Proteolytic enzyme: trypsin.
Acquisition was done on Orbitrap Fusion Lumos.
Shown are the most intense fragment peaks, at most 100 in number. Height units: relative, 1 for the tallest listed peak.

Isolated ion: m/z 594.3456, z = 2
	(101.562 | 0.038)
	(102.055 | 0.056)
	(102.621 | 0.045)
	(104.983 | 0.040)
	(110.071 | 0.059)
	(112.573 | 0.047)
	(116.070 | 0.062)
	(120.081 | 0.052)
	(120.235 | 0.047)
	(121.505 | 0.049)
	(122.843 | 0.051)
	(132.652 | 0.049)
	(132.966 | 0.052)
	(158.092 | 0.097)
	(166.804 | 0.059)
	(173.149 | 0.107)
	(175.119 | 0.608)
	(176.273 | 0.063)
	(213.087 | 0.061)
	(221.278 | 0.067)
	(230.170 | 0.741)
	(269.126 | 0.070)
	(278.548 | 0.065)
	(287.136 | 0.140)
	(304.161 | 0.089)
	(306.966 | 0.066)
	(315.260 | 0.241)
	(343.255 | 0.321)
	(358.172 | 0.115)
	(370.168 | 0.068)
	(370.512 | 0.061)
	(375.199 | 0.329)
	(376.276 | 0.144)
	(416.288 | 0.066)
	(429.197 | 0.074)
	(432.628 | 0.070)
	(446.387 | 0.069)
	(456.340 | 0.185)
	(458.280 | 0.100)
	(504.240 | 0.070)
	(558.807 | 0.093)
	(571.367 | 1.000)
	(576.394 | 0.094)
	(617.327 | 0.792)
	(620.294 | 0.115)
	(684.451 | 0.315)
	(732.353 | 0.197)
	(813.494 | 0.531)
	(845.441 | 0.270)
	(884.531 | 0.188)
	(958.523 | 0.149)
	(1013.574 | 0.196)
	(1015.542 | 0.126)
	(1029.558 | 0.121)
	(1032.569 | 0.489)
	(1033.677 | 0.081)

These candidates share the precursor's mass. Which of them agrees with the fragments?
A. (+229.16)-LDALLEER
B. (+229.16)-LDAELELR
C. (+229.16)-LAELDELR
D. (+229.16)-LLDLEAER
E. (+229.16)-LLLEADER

Candidate D. Matched b and y ions per candidate: 7 for A, 5 for B, 4 for C, 14 for D and 8 for E.

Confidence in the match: fairly confident
Alternative assignments: (+229.16)-IIDLEAER (doubtful)
Identified fragments, assuming the first:
- y1, 175.119
- y2, 304.161
- y3, 375.199
- y4, 504.240
- y5, 617.327
- y6, 732.353
- y7, 845.441
- b1, 343.255
- b2, 456.340
- b3, 571.367
- b4, 684.451
- b5, 813.494
- b6, 884.531
- b7, 1013.574
- y1-NH3, 158.092
- y2-NH3, 287.136
- y3-NH3, 358.172
- a1, 315.260
- int(DLEA), 429.197
- E immonium, 102.055
- tag ion, 230.170